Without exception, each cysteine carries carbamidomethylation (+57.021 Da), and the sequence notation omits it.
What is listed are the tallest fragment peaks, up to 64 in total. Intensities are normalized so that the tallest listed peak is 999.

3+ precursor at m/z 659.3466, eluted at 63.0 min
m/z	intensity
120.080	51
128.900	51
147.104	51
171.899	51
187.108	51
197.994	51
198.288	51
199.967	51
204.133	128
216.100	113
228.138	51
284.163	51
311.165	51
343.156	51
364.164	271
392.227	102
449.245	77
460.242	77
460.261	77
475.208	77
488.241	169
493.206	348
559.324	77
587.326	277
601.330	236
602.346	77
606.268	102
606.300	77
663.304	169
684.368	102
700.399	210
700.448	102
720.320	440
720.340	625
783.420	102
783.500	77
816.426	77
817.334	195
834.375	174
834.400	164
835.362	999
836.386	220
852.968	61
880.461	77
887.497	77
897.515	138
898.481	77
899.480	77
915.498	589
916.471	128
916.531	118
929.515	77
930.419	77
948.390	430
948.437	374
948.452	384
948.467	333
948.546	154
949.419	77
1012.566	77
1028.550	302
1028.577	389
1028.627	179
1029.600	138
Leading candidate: VPGYGLITNIIN[Deamidated]GGIECGK
Confidence: high
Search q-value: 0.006 | Observed mass: 1975.018 Da | Order not fixed by the main ion series: V1-L6, T8-N9, G18-K19
Peaks accounted for: y2 at 204.133, y3 at 364.164, y4 at 493.206, y5 at 606.300, y6 at 663.304, y7 at 720.340, y8 at 835.362, y9 at 948.452, b6 at 587.326, b7 at 700.399, b9 at 915.498, b10 at 1028.577, y2-NH3 at 187.108, y4-H2O at 475.208, y8-H2O at 817.334, y9-H2O at 930.419, y16-H2O++ at 852.968, b8-H2O at 783.420, b9-H2O at 897.515, b9-NH3 at 898.481, a6 at 559.324, a9 at 887.497, internal TN at 216.100, internal NI at 228.138, internal IN[Deamidated]GG at 343.156, internal PGYGLI at 601.330, b9-NH3 M+1 at 899.480

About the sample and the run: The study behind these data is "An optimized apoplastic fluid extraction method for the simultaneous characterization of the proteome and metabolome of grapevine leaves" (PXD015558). Taxon: Vitis vinifera. The study optimises a vacuum-infiltration-centrifugation method to extract apoplastic fluid from grapevine leaves for simultaneous proteome and metabolome profiling. Two cultivars, Trincadeira and Regent, were sampled from clonal plants. Proteins were fractionated by 1D gel and digested in-gel. Conditions of this sample: material: leaf apoplastic fluid; extract: apoplastic proteins, methanol/ammonium acetate precipitated, in-gel trypsin digest. Digestion of the proteins employed trypsin. Run on TripleTOF 6600.